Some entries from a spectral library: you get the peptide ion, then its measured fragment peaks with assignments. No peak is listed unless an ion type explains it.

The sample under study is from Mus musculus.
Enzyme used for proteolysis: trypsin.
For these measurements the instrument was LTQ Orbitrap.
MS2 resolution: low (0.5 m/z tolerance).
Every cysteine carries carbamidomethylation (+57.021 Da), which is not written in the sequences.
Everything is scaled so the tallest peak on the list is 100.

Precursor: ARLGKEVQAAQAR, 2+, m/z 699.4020
516.3 (I=6)[y5]  526.5 (I=11)[b5]  637.5 (I=8)[b6-H2O]
644.6 (I=10)[y6]  690.9 (I=100)[prec-H2O(2+)]  743.4 (I=33)[y7]
744.6 (I=11)[y7 isotope]  872.5 (I=14)[y8]  873.5 (I=6)[y8 isotope]
882.5 (I=7)[b8]  953.6 (I=6)[b9]  1057.7 (I=12)[y10]
1170.7 (I=26)[y11]  1171.7 (I=13)[y11 isotope]  1223.6 (I=13)[b12]
How sure: confident

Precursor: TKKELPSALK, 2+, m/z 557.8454
230.1 (I=18)[b2]  443.5 (I=13)[y8(2+)]  469.4 (I=5)[b4-H2O]
487.4 (I=6)[b4]  497.3 (I=5)[y5-H2O]  507.6 (I=9)[y9(2+)]
515.3 (I=22)[y5]  549.2 (I=31)[prec-H2O(2+)]  600.4 (I=11)[b5]
628.4 (I=20)[y6]  629.5 (I=4)[y6 isotope]  739.4 (I=8)[y7-H2O]
757.5 (I=42)[y7]  758.5 (I=10)[y7 isotope]  855.4 (I=5)[b8]
867.7 (I=5)[y8-H2O]  885.6 (I=100)[y8]  886.6 (I=26)[y8 isotope]
968.5 (I=18)[b9]  969.6 (I=5)[b9 isotope]
How sure: confident

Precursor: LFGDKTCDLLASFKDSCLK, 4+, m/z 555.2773
233.2 (I=6)[a2]  261.1 (I=4)[b2]  653.4 (I=70)[y17(3+)]
654.1 (I=100)[b17(3+)]  702.8 (I=34)[y18(3+)]
How sure: confident